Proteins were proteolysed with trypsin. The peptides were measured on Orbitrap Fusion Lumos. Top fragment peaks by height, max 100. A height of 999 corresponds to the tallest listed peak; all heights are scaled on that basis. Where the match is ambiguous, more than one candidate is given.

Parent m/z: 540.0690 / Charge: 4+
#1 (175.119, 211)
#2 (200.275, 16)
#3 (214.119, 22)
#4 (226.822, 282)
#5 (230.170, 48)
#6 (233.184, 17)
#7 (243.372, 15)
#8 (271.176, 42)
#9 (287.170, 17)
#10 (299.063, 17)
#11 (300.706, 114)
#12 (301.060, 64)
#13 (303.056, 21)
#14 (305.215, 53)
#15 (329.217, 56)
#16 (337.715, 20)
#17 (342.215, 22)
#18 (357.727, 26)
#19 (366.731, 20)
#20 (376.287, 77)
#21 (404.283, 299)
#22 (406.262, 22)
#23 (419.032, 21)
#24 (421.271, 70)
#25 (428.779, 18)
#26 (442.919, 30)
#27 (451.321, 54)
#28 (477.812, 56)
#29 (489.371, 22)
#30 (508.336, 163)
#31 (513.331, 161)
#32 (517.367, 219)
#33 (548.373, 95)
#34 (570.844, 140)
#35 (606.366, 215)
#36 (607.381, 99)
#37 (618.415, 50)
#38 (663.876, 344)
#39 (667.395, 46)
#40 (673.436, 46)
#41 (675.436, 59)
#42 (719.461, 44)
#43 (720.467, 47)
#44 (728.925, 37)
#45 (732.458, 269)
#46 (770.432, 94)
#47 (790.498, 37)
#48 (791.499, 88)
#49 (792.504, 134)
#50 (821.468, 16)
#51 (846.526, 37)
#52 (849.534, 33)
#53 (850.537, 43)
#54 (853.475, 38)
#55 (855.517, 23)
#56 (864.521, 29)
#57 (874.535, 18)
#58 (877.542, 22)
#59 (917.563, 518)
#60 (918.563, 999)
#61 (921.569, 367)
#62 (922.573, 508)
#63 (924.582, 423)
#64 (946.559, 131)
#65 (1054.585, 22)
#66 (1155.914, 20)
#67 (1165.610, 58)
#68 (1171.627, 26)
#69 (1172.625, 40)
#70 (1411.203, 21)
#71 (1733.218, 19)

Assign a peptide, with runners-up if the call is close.
(+304.21)-VLTGGVDAN(+0.98)ALHRPK(+304.21) (0.99)

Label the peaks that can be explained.
a7 at 918.563, y9++ at 663.876, b1 at 404.283, b5 at 732.458, b2 at 517.367, y8++ at 606.366, y6++ at 513.331, y7++ at 570.844, b7 at 946.559, y2 at 548.373, y12++ at 770.432, a1 at 376.287, y4++ at 421.271, b4 at 675.436, y5++ at 477.812, y1 at 451.321, whole tag at 305.215, b3 at 618.415, y9+++ at 442.919, GGV internal at 214.119, a2 at 489.371

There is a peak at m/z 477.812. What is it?
mz=477.812; ion=y5++; description=the last 5 residues (LHRPK), charge 2+

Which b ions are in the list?
b1, b2, b3, b4, b5 and b7.

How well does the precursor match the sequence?
That is an error of -4.3 ppm, since the calculated m/z is 540.0713.